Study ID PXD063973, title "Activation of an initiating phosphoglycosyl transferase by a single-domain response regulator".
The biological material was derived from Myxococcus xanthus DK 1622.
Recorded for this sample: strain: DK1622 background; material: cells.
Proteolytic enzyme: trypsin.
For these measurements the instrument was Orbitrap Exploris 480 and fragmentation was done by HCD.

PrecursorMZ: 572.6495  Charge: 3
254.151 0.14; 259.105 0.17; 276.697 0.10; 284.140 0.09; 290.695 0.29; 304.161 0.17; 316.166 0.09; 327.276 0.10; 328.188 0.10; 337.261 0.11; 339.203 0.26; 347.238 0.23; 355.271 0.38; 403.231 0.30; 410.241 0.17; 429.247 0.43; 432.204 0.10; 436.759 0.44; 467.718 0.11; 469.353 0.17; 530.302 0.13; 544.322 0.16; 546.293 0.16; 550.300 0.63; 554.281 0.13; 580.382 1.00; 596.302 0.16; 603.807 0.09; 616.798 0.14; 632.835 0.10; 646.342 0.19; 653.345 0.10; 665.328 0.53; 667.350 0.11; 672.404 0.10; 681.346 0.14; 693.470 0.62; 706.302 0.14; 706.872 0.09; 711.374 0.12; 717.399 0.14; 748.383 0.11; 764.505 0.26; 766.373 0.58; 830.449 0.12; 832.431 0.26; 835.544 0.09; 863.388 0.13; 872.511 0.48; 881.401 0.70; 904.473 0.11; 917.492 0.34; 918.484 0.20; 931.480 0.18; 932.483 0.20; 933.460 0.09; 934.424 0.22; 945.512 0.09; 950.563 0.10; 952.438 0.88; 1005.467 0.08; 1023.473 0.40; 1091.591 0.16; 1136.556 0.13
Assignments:
m/z 304.161: y2 +ER
m/z 403.231: y3 +V
m/z 550.300: y4 +F
m/z 665.328: y5 +D
m/z 766.373: y6 +T
m/z 881.401: y7 +D
m/z 952.438: y8 +A
m/z 1023.473: y9 +A
m/z 1136.556: y10 +L
m/z 681.346: y12²⁺ +PQ
m/z 355.271: b3 +KIL
m/z 580.382: b5 +PQ
m/z 290.695: b5²⁺
m/z 693.470: b6 +L
m/z 347.238: b6²⁺
m/z 764.505: b7 +A
m/z 835.544: b8 +A
m/z 950.563: b9 +D
m/z 863.388: y7-H2O
m/z 432.204: y7-H2O²⁺
m/z 934.424: y8-H2O
m/z 467.718: y8-H2O²⁺
m/z 1005.467: y9-H2O
m/z 337.261: b3-H2O
m/z 327.276: a3
m/z 339.203: int. LPQ
m/z 410.241: int. PQLA
m/z 596.302: int. PQLAAD
Matches: {"KILPQLAADTDFVER": "almost certain"}
Modified residues: none
Formula: C77H126N20O24
Error: +0.7 ppm
Backbone bonds with an ion: 10 of 14
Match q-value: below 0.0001
From protein: Serine/threonine protein kinase (MXAN_6570, Q1CY31)
Protein positions: 72-86
Residues whose order the peaks leave open: K1-L3, P4-Q5, E14-R15